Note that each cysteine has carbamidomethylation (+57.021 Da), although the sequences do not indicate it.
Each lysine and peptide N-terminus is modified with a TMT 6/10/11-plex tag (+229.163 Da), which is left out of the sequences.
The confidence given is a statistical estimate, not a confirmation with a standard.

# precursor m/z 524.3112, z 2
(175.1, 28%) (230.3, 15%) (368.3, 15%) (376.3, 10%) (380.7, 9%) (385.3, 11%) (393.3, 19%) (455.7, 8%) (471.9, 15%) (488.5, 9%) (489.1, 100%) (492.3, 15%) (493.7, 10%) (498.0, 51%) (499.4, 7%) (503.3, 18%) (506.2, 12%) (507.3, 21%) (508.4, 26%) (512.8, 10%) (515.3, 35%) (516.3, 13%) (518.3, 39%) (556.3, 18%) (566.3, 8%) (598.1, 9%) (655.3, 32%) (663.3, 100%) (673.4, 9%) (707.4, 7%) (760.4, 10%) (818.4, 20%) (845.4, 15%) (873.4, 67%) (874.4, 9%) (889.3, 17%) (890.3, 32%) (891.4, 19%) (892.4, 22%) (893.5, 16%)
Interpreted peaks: {"175.1": "y1 +R", "385.3": "y3 +PL", "499.4": "y4 +N", "556.3": "y5 +G", "655.3": "y6 +V", "393.3": "b1 +Y", "492.3": "b2 +V", "663.3": "b4 +GN", "760.4": "b5 +P", "873.4": "b6 +L", "368.3": "y3-17", "515.3": "precursor-18(2+)", "874.4": "b6 M+1"}
Candidates, best first:
  YVGNPLR	secure, 99%
Molecular formula: C45[13C]4H79N12[15N]O12; Precursor error: +0.3 ppm; Share of listed intensity explained: 40%; Cleavages seen: 6 of 6; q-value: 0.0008; Source protein: Attractin-like protein 1 (Atrnl1, Q6A051); Residues: 1096-1102; Organism: Mus musculus

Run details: The sample derives from Mus musculus. Enzymatic digestion was performed using trypsin. Note that fragmentation was by CID. The fragment scans are low resolution (about ±0.5 m/z).